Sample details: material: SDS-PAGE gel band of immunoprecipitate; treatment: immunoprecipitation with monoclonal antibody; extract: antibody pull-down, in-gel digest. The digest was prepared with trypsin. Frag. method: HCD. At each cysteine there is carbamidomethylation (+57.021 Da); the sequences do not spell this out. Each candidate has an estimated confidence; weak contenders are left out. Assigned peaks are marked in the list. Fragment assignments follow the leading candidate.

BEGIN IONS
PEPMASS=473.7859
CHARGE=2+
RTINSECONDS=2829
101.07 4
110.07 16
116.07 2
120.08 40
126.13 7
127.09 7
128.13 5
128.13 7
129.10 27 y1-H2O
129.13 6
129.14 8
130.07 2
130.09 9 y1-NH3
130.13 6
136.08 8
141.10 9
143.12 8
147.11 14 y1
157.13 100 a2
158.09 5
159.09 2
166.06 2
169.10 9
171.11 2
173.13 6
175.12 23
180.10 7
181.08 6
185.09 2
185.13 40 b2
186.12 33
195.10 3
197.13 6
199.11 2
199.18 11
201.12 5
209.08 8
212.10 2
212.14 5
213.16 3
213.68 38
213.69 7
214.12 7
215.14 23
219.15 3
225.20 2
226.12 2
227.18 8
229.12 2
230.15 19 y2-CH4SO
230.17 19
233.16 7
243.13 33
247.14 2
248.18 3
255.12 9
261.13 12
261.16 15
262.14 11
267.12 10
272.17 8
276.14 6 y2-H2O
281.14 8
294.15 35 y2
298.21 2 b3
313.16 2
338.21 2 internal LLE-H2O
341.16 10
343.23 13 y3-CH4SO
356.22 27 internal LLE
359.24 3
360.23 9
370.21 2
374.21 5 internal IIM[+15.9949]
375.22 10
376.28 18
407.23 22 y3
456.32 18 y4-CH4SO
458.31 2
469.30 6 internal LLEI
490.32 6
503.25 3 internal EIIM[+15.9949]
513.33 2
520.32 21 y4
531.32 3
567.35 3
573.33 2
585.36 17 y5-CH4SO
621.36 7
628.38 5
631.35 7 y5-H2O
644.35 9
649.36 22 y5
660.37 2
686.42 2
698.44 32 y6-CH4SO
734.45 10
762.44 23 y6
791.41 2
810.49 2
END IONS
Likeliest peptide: ALLEIIM[+15.9949]K [confident]
Mods: oxidation on M7 | Chemical formula: C43H79N9O12S | Monoisotopic mass: 945.5569 Da | Mass error: +0.4 ppm | Explained intensity: 43% | Backbone bonds with an ion: 6 of 7 | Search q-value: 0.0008 | From protein: DnaJ homolog subfamily B member 14 (DNAJB14, Q8TBM8) | Residues: 45-52 | Measured neutral mass: 945.557 Da | Stretches of unproven order: A1-L2